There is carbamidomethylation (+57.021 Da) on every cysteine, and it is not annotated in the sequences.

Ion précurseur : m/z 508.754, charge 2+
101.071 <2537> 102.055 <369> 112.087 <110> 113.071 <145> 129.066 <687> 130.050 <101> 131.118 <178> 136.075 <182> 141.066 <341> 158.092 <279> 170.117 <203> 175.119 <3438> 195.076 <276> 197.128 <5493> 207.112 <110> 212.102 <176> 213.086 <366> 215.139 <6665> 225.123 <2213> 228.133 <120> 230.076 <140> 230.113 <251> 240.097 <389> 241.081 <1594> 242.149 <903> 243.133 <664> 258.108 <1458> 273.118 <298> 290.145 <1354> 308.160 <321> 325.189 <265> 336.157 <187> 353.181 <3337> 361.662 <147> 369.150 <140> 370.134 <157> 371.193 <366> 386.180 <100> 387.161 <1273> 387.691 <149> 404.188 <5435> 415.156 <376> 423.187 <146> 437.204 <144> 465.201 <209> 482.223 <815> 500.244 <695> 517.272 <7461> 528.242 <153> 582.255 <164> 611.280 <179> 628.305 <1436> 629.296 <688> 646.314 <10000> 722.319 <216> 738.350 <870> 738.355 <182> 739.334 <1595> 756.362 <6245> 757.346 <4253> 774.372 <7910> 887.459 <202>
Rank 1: QIEEQQNK
Match confidence: 0.65
Close rivals: EIEQVNER (0.05)
Peak identities for the leading candidate:
517.272 → y4
646.314 → y5
242.149 → b2
371.193 → b3
500.244 → b4
628.305 → b5
756.362 → b6
629.296 → y5-NH3
757.346 → y6-H2O
225.123 → b2-NH3
353.181 → b3-H2O
482.223 → b4-H2O
738.350 → b6-H2O
739.334 → b6-NH3
101.071 → a1
215.139 → int. IE-CO
230.113 → int. EQ-CO
240.097 → int. EQ-H2O
243.133 → int. IE
258.108 → int. EQ
102.055 → imm E

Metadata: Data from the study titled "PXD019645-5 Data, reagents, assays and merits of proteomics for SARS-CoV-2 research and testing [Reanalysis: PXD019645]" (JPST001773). The enzyme used for digestion was trypsin. These spectra were measured on Orbitrap Fusion Lumos.